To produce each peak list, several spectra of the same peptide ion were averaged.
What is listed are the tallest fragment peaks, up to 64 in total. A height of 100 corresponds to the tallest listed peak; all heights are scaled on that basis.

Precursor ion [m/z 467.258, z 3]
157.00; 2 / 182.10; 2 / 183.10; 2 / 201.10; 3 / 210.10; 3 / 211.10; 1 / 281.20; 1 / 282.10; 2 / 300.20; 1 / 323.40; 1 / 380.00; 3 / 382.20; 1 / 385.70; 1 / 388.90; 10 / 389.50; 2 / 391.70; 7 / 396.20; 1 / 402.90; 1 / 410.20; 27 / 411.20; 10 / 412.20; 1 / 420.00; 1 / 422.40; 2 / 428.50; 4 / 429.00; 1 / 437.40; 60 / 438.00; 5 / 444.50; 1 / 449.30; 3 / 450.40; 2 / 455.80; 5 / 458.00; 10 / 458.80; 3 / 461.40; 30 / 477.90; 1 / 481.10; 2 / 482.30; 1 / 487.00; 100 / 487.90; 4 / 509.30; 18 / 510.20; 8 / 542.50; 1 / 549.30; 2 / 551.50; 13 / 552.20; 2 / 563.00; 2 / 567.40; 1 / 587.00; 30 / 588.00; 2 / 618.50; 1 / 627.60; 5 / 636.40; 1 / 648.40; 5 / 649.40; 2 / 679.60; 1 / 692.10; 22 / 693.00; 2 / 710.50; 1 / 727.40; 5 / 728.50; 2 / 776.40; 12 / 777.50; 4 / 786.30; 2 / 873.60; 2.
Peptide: QVAEVPPKEFQK
Estimated confidence: almost certain
Modifications: none
Monoisotopic mass: 1398.7507 Da
Intensity explained: 71%
Backbone bonds with an ion: 5 of 11
Species: Gallus gallus
Order taken from the database: Q1-V2, A3-E4, P7-E9, F10-K12
Peak assignments: 380.00 = y6-H2O 2+, 388.90 = y6 2+, 410.20 = b4-H2O, 411.20 = b4-H2O isotope, 422.40 = y3, 437.40 = y7 2+, 461.40 = precursor-H2O 3+, 481.10 = b9-H2O 2+, 487.00 = y8 2+, 509.30 = b5-H2O, 510.20 = b5-H2O isotope, 551.50 = y4 or y9 2+, 587.00 = y10 2+, 776.40 = y6, 777.50 = y6 isotope

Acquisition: The sample derives from Gallus gallus. Fragmentation was carried out by CID. The fragment scans are low resolution (about ±0.5 m/z).